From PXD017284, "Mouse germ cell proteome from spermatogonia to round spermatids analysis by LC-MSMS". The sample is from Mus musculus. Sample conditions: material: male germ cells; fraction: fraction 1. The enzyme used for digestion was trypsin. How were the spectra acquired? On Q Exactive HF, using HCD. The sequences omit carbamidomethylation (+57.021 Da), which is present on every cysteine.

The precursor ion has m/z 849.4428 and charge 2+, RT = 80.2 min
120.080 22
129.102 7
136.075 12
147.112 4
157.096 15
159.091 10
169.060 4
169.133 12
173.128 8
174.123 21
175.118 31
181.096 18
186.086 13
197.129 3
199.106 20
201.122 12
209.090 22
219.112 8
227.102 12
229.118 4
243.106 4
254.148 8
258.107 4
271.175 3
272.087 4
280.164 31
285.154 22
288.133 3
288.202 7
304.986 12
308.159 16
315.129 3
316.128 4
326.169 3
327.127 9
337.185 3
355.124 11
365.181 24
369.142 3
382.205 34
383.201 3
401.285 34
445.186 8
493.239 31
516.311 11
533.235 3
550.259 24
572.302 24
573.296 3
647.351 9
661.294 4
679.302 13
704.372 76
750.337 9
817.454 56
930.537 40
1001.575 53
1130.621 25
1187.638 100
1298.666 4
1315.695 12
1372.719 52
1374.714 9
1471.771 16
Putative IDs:
1. EPVGQGEALLGMDLLR	0.99
Molecular formula: C73H124N20O24S
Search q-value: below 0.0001
Protein: Secernin-2 (Scrn2, Q8VCA8)
Organism: Mus musculus
Observed mass: 1696.871 Da
Order taken from the database: E1-P2
Labelled peaks:
  1187.638 y11
  704.372 y6
  817.454 y7
  1001.575 y9
  1372.719 y13
  930.537 y8
  401.285 y3
  382.205 int PVGQ
  175.118 y1
  493.239 b5-18
  1130.621 y10
  365.181 b4-18
  550.259 b6-18
  209.090 b2-18
  285.154 int VGQ
  199.106 a2
  308.159 b3-18
  157.096 int VG
  679.302 b7-18
  186.086 int GQ
  227.102 b2
  1315.695 y12
  169.133 int PV-28
  201.122 int DL-28
  516.311 y4
  750.337 b8-18
  647.351 y5
  254.148 int PVG
  288.202 y2
  129.102 int VG-28
  243.106 int GQG
  258.107 int GEA
  1298.666 y12-17
  229.118 int DL
  271.175 y2-17
  315.129 int QGE
  326.169 b3
  197.129 int PV